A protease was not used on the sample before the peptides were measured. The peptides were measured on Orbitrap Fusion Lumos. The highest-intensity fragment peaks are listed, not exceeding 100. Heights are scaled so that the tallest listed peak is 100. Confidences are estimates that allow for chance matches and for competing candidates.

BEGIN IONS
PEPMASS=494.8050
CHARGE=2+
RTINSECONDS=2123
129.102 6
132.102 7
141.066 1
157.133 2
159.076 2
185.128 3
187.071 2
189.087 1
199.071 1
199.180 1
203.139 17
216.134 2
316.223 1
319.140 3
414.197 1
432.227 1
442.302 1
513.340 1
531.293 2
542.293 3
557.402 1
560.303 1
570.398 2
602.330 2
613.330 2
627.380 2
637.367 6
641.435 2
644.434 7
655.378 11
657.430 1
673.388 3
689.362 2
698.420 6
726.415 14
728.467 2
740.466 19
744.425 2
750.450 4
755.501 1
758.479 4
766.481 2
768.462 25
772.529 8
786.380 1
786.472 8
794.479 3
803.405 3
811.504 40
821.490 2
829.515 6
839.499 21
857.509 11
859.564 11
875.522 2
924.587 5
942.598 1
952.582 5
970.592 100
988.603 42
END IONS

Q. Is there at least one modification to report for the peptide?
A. Modifications to report: none.

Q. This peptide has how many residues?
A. 9 residues in total.

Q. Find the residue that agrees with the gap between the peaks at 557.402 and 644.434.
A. The gap comes to 87.032. The residue that fits is serine (S), residue mass 87.032.

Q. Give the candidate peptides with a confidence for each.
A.
* ESKSKLIAL | confident, 99%

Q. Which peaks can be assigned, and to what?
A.
p+: 988.603
b7-H2O+: 768.462
b8-H2O+: 839.499
y2+: 203.139
b8+: 857.509
y8+: 859.564
b6-H2O+: 655.378
b7+: 786.472
y7+: 772.529
y1+: 132.102
y6+: 644.434
a8+: 829.515
a7+: 758.479
b6+: 673.388
b5-H2O+: 542.293
y2-H2O+: 185.128
internal-SKLI: 442.302
y7-NH3+: 755.501
b4-H2O+: 414.197
y5+: 557.402
b5+: 560.303
b2-H2O+: 199.071
y3+: 316.223
a2+: 189.087
Probable second peptide in the scan: GENSAVLHY (2+), giving b2+ 187.071, y2+ 319.140, y3+ 432.227, y4+ 531.293, y5+ 602.330, y6+ 689.362, y7+ 803.405